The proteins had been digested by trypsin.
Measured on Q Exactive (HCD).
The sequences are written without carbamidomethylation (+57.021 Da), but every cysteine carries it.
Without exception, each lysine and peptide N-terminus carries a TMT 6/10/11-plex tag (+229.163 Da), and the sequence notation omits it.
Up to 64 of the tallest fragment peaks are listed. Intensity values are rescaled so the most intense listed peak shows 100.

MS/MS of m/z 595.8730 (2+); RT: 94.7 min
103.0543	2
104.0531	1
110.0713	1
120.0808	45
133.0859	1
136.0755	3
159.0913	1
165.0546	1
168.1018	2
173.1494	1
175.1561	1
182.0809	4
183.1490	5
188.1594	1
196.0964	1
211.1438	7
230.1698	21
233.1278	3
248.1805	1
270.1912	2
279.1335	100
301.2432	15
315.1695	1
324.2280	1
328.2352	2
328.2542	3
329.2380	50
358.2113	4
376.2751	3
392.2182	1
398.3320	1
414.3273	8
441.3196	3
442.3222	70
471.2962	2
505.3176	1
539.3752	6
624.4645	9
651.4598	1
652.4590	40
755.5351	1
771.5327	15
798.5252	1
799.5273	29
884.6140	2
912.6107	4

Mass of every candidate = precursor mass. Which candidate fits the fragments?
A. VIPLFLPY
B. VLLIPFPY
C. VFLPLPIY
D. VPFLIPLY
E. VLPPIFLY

VIPLFLPY, option A. Totals of matched b and y ions: 9 for A, 5 for B, 4 for C, 4 for D and 4 for E.

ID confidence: 0.99
Fragment ions:
Imm-F 120.0808
Imm-Y 136.0755
y1 182.0809
int IP-CO 183.1490
int IP 211.1438
tag ion 230.1698
y2 279.1335
a1 301.2432
int IPL 324.2280
b1 329.2380
int PLF 358.2113
y3 392.2182
a2 414.3273
b2 442.3222
int IPLF 471.2962
b3 539.3752
a4 624.4645
b4 652.4590
a5 771.5327
b5 799.5273
a6 884.6140
b6 912.6107